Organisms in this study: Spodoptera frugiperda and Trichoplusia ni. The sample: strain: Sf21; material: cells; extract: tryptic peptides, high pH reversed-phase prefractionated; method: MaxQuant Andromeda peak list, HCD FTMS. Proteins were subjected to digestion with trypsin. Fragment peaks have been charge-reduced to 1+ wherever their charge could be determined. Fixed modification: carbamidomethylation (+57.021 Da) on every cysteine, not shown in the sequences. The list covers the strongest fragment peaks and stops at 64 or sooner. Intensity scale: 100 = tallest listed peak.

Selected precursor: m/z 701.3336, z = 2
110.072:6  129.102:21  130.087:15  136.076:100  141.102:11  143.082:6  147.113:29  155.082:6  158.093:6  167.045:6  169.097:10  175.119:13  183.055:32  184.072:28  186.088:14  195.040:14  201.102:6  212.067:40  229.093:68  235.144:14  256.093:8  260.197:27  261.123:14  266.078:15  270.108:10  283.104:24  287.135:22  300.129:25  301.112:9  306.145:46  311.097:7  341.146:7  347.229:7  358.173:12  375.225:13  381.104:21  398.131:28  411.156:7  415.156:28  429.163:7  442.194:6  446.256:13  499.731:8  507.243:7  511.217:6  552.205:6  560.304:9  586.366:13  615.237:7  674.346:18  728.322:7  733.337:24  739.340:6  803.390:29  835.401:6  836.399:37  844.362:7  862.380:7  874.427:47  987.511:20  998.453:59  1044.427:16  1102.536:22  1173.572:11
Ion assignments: 147.113 is y1 +K; 260.197 is y2 +L; 375.225 is y3 +D; 560.304 is y5 +NA; 674.346 is y6 +N; 803.390 is y7 +E; 874.427 is y8 +A; 987.511 is y9 +L; 1102.536 is y10 +D; 1173.572 is y11 +A; 229.093 is b2 +NN; 300.129 is b3 +A; 415.156 is b4 +D; 728.322 is b7 +LAE; 129.102 is y1-18; 130.087 is y1-17; 212.067 is b2-17; 283.104 is b3-17; 398.131 is b4-17; 511.217 is b5-17; 158.093 is int NA-28; 186.088 is int NA; 301.112 is int NAD
ID: NNADLAENNADLK (firm)
Chemical formula: C56H92N18O24
Error: -0.4 ppm
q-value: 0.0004
Observed mass: 1400.653 Da